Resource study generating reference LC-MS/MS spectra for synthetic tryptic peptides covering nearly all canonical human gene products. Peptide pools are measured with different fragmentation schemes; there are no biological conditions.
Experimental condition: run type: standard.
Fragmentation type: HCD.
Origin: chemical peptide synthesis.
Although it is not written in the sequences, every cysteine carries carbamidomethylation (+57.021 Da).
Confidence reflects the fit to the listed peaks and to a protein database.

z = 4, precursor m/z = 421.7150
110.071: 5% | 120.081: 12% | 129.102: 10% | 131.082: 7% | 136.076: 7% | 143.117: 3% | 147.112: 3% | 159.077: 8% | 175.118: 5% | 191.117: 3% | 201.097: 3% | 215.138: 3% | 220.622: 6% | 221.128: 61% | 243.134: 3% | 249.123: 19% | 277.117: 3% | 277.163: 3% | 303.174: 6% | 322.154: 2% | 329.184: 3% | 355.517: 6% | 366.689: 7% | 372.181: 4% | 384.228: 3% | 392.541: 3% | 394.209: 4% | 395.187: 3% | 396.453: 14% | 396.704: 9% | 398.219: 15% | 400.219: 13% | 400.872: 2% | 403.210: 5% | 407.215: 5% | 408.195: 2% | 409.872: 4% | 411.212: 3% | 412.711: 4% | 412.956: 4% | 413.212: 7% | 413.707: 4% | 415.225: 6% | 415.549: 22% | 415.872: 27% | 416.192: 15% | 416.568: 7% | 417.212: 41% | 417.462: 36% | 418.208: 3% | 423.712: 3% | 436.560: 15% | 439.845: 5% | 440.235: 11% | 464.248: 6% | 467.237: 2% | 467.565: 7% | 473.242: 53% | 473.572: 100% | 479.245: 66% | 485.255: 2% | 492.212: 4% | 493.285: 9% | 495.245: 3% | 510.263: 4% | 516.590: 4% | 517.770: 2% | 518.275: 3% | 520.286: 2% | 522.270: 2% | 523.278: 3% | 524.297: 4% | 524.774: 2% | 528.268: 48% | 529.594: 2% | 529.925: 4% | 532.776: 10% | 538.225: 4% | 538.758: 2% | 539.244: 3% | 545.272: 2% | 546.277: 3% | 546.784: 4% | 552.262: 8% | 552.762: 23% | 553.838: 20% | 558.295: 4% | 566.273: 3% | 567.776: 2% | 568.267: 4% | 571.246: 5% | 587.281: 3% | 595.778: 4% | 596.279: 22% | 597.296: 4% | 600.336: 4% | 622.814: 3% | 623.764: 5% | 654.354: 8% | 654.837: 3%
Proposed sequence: TFQDKHCLTIHQR (prob. 0.99)
PTMs: only the fixed ones; Formula: C72H114N24O21S; Calculated mass: 1682.8311 Da; Precursor mass error: -0.1 ppm; Backbone bonds with an ion: 11 of 12; Order not fixed by the main ion series: L8-T9
Fragment matches: 110.071 [imm H], 120.081 [imm F], 175.118 [y(1)], 215.138 [internal-LT], 220.622 [y(3)^2+], 221.128 [a(2)], 249.123 [b(2)], 277.163 [y(4)^2+], 303.174 [y(2)], 355.517 [y(8)^3+], 384.228 [y(6)^2+], 396.453 [y(12)^4+], 396.704 [y(12)^4+ isotope], 398.219 [y(9)^3+], 415.549 [b(10)^3+], 417.212 [precursor-H2O^4+], 417.462 [precursor-NH3^4+], 436.560 [y(10)^3+], 440.235 [y(3)], 464.248 [y(7)^2+], 479.245 [y(11)^3+], 492.212 [b(4)], 528.268 [y(12)^3+], 532.776 [y(8)^2+], 566.273 [b(9)^2+], 622.814 [b(10)^2+]